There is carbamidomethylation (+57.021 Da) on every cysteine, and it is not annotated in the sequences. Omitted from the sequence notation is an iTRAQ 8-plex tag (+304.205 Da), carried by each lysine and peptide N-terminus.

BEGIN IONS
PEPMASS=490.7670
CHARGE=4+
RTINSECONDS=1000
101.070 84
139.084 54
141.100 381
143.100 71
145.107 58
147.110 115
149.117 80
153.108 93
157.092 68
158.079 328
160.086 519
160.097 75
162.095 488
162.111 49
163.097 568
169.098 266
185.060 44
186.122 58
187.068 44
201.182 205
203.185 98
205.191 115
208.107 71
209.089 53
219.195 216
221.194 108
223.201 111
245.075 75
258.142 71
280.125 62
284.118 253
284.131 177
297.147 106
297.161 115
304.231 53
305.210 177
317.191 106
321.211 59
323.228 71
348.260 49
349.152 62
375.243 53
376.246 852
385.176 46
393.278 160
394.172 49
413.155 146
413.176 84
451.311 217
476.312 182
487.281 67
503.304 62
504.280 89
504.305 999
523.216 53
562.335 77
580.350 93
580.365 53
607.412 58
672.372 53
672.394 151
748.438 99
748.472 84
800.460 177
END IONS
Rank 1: AQPAQPADEPAEK
Match confidence: 0.99
Mods: only the fixed ones
Chemical formula: C71[13C]14H138N22[15N]2O28
Error: -6.8 ppm
Intensity explained: 33%
Bonds covered: 7 of 12
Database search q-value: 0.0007
Protein's organism: Felis catus
Measured neutral mass: 1959.039 Da
Annotation: 451.31 -> y1; 580.37 -> y2; 748.44 -> y4; 376.25 -> b1; 504.31 -> b2; 672.39 -> b4; 800.46 -> b5; 317.19 -> y3-18^2; 487.28 -> b2-17; 348.26 -> a1; 476.31 -> a2; 101.07 -> immonium Q; 305.21 -> cleaved tag

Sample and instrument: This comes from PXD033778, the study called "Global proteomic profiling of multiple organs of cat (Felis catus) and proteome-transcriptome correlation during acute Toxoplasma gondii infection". The origin of the sample is Felis catus. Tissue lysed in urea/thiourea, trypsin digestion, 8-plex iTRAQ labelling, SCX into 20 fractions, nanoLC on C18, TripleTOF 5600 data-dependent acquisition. Sample details: time: 7 days post-infection. Digestion was done with trypsin. Run on TripleTOF 5600.